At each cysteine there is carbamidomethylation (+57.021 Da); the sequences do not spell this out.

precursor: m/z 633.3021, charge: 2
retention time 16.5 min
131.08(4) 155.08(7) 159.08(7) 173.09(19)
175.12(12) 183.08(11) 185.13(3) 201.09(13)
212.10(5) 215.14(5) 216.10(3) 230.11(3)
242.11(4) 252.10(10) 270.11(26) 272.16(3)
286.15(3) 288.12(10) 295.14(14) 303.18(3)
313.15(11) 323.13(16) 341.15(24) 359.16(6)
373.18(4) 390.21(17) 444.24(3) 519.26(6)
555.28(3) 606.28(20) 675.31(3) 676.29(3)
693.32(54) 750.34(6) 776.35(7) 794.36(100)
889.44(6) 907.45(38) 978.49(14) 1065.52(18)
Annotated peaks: 175.12 = y1 +R, 303.18 = y2 +Q, 390.21 = y3 +S, 519.26 = y4 +E, 606.28 = y5 +S, 693.32 = y6 +S, 794.36 = y7 +T, 907.45 = y8 +L, 978.49 = y9 +A, 1065.52 = y10 +S, 201.09 = b2 +EA, 288.12 = b3 +S, 359.16 = b4 +A, 286.15 = y2-NH3, 675.31 = y6-H2O, 676.29 = y6-NH3, 776.35 = y7-H2O, 889.44 = y8-H2O, 183.08 = b2-H2O, 270.11 = b3-H2O, 341.15 = b4-H2O, 555.28 = b6-H2O, 173.09 = a2, 131.08 = internal AS-CO, 159.08 = internal AS, 185.13 = internal AL, 212.10 = internal ASA-H2O, 215.14 = internal LT, 216.10 = internal SQ, 230.11 = internal ASA, 272.16 = internal SAL
Shortlist: {"EASALTSSESQR": "high"}
PTMs: none
Molecular formula: C49H84N16O23
Calculated monoisotopic mass: 1264.5895 Da
Observed mass: 1264.590 Da

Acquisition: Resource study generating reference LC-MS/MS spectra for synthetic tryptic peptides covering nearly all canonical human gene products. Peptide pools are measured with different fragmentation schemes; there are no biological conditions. Recorded for this sample: run type: standard. Precursor fragmentation: HCD. Source: synthetic peptides.